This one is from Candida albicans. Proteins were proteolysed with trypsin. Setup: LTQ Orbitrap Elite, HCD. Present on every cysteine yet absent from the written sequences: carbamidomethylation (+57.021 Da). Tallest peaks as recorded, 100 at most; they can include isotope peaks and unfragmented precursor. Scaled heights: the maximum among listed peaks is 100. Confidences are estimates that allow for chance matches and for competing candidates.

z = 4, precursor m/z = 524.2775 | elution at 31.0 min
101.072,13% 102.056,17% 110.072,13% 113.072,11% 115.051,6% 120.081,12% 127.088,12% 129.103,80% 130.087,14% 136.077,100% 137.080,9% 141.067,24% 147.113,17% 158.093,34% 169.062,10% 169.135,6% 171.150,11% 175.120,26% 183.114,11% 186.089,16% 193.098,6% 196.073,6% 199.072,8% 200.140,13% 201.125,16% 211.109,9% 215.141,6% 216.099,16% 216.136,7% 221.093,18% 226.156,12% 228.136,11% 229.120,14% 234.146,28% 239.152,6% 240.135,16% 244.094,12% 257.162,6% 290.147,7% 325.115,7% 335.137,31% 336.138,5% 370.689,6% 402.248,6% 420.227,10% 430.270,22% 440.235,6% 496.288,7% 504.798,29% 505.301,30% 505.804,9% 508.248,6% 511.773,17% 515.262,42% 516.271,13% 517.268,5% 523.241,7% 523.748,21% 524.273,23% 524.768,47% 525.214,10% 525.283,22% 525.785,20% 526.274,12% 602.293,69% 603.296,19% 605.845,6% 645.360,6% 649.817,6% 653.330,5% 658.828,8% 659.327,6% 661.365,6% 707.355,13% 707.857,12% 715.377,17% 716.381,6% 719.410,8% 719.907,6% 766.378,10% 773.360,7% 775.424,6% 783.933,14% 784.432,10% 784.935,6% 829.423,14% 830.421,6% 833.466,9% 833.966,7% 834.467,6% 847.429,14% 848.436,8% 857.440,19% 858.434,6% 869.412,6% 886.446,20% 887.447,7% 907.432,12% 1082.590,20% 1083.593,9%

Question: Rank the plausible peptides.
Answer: NANEVEVQKPKPDSQPVSK
P(correct): 99%

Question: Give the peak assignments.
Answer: 101.072 (immonium Q), 102.056 (immonium E), 129.103 (y1-18), 130.087 (y1-17), 147.113 (y1), 158.093 (a2), 169.062 (b2-17), 186.089 (b2), 216.136 (y2-18), 234.146 (y2), 430.270 (y4), 605.845 (y11^2+), 645.360 (y6), 653.330 (int. PKPDSQ), 661.365 (y12-17^2+), 719.410 (y13^2+), 719.907 (y13^2+ 13C), 775.424 (y14-17^2+), 783.933 (y14^2+), 784.432 (y14^2+ 13C), 784.935 (y14^2+ 13C2), 833.466 (y15^2+), 833.966 (y15^2+ 13C), 834.467 (y15^2+ 13C2), 857.440 (y8), 1082.590 (y10), 1083.593 (y10 13C)

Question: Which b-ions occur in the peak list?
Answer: b2.

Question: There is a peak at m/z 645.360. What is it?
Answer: For m/z 645.360, the assignment is y6: the last 6 residues (SQPVSK), charge 1+.

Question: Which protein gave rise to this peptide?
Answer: Actin cytoskeleton-regulatory complex protein PAN1 (PAN1, Q5AHB1), residues 975 to 993.

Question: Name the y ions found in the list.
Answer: y1, y2, y4, y6, y8, y10, y11, y13, y14 and y15.